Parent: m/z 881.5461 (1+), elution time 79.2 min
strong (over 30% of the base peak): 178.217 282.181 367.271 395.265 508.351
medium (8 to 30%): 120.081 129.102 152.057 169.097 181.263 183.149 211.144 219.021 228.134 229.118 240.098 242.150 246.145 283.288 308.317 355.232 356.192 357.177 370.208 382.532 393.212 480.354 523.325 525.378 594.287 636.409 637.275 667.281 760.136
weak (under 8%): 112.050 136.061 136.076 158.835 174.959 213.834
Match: LPAILQQV (prob. 95%)
Theoretical neutral mass: 880.5382 Da
Intensity explained: 58%
Bonds covered: 5 of 7
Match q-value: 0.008
Protein match: Membralin (TMEM259, Q4ZIN3)
Residues: 451-458
Residues the ladder does not order: L1-P2, Q7-V8
Peak labels:
- a2, 183.149
- b2, 211.144
- y2-H2O, 228.134
- y2, 246.145
- b3, 282.181
- int. ILQ, 355.232
- y3-H2O, 356.192
- a4, 367.271
- int. LQQ, 370.208
- b4, 395.265
- a5, 480.354
- b5, 508.351
- int. PAILQ, 523.325
- b6, 636.409

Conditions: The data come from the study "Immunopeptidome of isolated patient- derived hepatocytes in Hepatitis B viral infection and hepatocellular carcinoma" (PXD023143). The sample was taken from Homo sapiens. Sample details: extract: HLA-I bound peptides (immunoprecipitation). The workflow contained no protease digestion step. The mass spectrometer used was Orbitrap Fusion Lumos, with HCD as the fragmentation method.